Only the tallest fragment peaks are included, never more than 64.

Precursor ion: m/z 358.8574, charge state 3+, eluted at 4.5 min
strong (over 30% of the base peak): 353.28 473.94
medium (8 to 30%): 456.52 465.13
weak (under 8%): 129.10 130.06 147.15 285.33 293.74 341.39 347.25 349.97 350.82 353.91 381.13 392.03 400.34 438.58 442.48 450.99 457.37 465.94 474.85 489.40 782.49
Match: KADRDAAAEK
Certainty: 0.99
Next best: -
PTMs: none | Molecular formula: C43H75N15O17 | Calculated mass: 1073.5465 Da | Mass error: +3.6 ppm | Explained intensity: 84% | Bond coverage: 5 of 9 | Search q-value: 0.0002 | Protein match: Precursor of the S-layer proteins (slpA, Q183M8) | Species: Clostridioides difficile
Explained peaks: 353.28: precursor-H2O+++, 473.94: y9++, 456.52: b9-NH3++, 465.13: b9++ or y9-H2O++, 438.58: y8++, 129.10: y1-H2O+, 347.25: y3+, 147.15: y1+, 489.40: y5+

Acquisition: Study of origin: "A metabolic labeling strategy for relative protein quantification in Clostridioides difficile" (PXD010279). Species of origin: Clostridioides difficile 630. Cytosolic protein from sonicated cells, 14N sample mixed 1:1 with 15N heavy standard, SDS-PAGE with 10 gel slices, in-gel trypsin digestion, iRT peptides; nanoLC C18 80 min gradient, LTQ Orbitrap Velos Pro, top-20 DDA. The sample: strain: 630Δerm; material: cells; extract: cytosolic protein fraction; medium: brain heart infusion (BHI) complex medium; time: late exponential phase; internal standard: 15N-labelled cells grown on 15N-CDCM. Proteins were digested with trypsin. Precursors were fragmented using CID; instrument: LTQ Orbitrap Velos. MS2 resolution: low (0.5 m/z tolerance).